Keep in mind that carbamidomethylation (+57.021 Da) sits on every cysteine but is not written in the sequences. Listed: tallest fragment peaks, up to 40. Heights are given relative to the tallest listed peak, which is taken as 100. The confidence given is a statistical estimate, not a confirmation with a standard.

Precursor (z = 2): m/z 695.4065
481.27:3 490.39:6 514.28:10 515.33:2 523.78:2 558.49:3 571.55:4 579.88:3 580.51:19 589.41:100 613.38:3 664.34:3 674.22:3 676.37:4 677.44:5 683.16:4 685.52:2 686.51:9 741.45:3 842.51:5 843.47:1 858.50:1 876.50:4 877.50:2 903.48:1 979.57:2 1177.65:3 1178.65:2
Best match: LVPTHTQVPVHR(+6) (99%)
Modifications: a heavy SILAC label on R12
Elemental formula: C56[13C]6H102N20O16
Bond coverage: 6 of 11
Protein's organism: Homo sapiens
Observed mass: 1388.798 Da
Stretches of unproven order: L1-V2, P3-T4, P9-R12
Interpreted peaks: y8-18(2+) = 481.27, y8(2+) = 490.39, y4 = 514.28, y4 M+1 = 515.33, y10-18(2+) = 580.51, y10(2+) = 589.41, y5 = 613.38, parent-18(2+) = 686.51, y6 = 741.45, y7 = 842.51, y7 M+1 = 843.47, b8-18 = 858.50, b8 = 876.50, b8 M+1 = 877.50, y8 = 979.57, y10 = 1177.65, y10 M+1 = 1178.65

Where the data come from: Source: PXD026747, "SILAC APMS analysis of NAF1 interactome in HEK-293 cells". The sample under study is from Homo sapiens. Recorded for this sample: strain: Flp-In T-REx 293; material: cells; time: 3 h induction. The protease used was trypsin. MS used: LTQ Orbitrap Elite. Fragment m/z values are accurate only to about 0.5.